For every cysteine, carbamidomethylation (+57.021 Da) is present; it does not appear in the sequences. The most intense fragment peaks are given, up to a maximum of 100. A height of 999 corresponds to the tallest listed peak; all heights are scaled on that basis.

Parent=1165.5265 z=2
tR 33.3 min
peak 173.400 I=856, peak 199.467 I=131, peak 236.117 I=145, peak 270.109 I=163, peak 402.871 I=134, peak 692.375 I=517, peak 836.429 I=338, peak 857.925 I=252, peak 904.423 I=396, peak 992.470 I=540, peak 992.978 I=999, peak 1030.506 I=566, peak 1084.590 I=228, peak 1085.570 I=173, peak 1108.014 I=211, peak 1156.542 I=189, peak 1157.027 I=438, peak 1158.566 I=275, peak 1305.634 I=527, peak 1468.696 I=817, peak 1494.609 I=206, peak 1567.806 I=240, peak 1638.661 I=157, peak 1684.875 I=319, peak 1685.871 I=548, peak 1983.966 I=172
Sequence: DSGSPGDFVYFQGHGSPGIYSR
Confidence: fairly confident
Molecular formula: C104H144N28O34
Precursor mass error: -0.7 ppm
Bond coverage: 9 of 21
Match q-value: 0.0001
Protein match: Pyruvate dehydrogenase E1 component (aceE, A0A0D8FY29)
Protein positions: 183-204
Organism: Ferrimicrobium acidiphilum
Observed mass: 2329.038 Da
Residues the ladder does not order: S2-S4, P5-D7, F8-V9, G13-H14, G15-S16, P17-R22
Matched peaks:
- y18^2+i, 992.98
- y13, 1468.70
- y10, 1030.51
- y18^2, 992.47
- y12, 1305.63
- y6, 692.38
- p-17^2, 1157.03
- y8, 836.43
- y11, 1158.57
- y15^2, 857.93
- y21^2, 1108.01
- b14, 1494.61
- internal PGD, 270.11
- b16, 1638.66

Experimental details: The sample under study is from Ferrimicrobium acidiphilum DSM 19497. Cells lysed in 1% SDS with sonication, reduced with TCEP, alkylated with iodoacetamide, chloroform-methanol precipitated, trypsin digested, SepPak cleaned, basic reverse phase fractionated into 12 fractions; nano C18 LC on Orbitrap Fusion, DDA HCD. Conditions of this sample: run type: fraction series; strain: DSM 19497; material: cells; fraction: basic reverse phase fraction 10. Enzyme: trypsin. For these measurements the instrument was Orbitrap Fusion and fragmentation was done by HCD.